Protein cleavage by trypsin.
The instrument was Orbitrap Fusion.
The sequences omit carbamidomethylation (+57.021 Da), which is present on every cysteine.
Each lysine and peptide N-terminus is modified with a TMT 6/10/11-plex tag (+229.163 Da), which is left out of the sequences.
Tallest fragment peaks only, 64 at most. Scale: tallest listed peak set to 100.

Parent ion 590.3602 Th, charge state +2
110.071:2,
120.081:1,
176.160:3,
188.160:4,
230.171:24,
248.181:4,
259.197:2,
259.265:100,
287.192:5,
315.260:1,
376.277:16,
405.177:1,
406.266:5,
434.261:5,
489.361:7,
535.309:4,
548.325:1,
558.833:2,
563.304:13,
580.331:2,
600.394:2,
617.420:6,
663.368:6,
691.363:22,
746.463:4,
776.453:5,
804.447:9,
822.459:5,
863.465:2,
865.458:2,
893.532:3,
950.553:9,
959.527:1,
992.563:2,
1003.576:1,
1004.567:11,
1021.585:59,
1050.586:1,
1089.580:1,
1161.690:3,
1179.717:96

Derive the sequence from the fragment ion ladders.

Precursor: m/z 590.3602; charge: 2+; neutral mass: 1178.706 Da.

Stepping through the y ions from the C-terminus, beginning from water plus a proton (19.018):
y1 376.277: +357.259 = K(+229.16)
y2 489.361: +113.084 = L/I
y(n) 617.420: +128.059 = tentatively Q, or A + G, order unknown
y(n) 746.463: +129.043 = possibly E
y(n) 893.532: +147.069 = F
Beyond the last y ion, up to the whole peptide (MH+): 286.18 = G with the terminal +229.16

b ions: N-terminus first, starting mass one proton (1.007):
b1 287.192: +286.185 = G with the terminal +229.16
b2 434.261: +147.069 = F
b3 563.304: +129.043 = possibly E
b(n) 691.363: +128.059 = tentatively Q, or A + G, order unknown
b(n) 804.447: +113.084 = L/I
What remains between the final b ion and the whole peptide (MH+, less water)? 357.26 = K(+229.16)

Combined: GF[129.043][128.059]LK. These steps give only the mass of each gap. Each L may be isoleucine.

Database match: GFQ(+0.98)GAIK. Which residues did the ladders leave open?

Q(+0.98) accounts for the 129.043 gap (calc. 129.043).
GA accounts for the 128.059 gap (calc. 128.059).
Total: 1178.707 Da calculated, 1178.706 Da from the precursor.

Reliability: 99%
Annotated peaks:
376.277  y1
489.361  y2
617.420  y4
746.463  y5
893.532  y6
287.192  b1
434.261  b2
563.304  b3
691.363  b5
804.447  b6
600.394  y4-17
259.197  a1
406.266  a2
535.309  a3
663.368  a5
776.453  a6
1179.717  parent
405.177  internal-FQ(+0.98)GA
120.081  imm F
230.171  whole tag